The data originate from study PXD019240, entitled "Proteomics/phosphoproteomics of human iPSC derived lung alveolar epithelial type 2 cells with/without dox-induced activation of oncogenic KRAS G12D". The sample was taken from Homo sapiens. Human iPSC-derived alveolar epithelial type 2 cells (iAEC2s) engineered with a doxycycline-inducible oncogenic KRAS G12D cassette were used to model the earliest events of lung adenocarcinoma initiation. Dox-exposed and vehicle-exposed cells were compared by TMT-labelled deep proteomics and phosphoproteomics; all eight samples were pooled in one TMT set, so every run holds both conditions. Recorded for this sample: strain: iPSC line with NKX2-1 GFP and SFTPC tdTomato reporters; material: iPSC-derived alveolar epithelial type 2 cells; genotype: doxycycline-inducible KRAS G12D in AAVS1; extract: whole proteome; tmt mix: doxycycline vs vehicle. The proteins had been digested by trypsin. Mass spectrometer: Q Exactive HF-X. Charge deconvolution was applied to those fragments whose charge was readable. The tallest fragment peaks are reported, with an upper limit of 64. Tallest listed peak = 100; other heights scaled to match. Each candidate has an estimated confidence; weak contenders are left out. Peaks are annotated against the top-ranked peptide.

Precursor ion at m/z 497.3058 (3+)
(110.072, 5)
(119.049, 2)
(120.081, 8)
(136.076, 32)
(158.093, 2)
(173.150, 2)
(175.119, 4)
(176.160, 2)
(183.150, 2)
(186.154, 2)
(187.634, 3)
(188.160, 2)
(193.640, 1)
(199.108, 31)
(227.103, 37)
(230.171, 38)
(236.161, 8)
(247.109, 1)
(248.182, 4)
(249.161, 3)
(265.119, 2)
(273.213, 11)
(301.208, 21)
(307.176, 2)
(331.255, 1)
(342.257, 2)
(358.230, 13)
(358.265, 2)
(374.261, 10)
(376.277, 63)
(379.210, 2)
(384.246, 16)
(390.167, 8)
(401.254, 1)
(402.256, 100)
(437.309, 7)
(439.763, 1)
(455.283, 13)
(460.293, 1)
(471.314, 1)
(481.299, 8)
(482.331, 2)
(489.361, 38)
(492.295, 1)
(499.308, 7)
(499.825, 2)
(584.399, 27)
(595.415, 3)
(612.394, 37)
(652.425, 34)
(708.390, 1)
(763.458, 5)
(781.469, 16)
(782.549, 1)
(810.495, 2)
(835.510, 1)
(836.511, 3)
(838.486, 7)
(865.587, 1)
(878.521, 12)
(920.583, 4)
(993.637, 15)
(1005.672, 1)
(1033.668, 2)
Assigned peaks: 402.256 b2; 376.277 y1; 489.361 y2; 230.171 tag ion; 612.394 b4; 227.103 int. PE; 652.425 y3; 136.076 imm. Y; 199.108 int. TP; 584.399 a4; 301.208 b1; 384.246 b2-18; 781.469 y4; 878.521 y5; 273.213 a1; 374.261 a2; 481.299 b3-18; 390.167 int. PEY; 838.486 b6; 499.308 b3; 763.458 y4-18; 810.495 a6; 358.265 y1-18; 471.314 a3; 439.763 y5^2+
Peptide: [TMT6plex]-ATPIPEYLK[TMT6plex] [0.99]
PTMs: a TMT 6/10/11-plex tag on the N-terminus and a TMT 6/10/11-plex tag on K9 | Formula: C65[13C]8H118N12[15N]2O18 | Calculated monoisotopic mass: 1488.8958 Da | Mass error: -0.1 ppm | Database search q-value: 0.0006 | Stretches of unproven order: none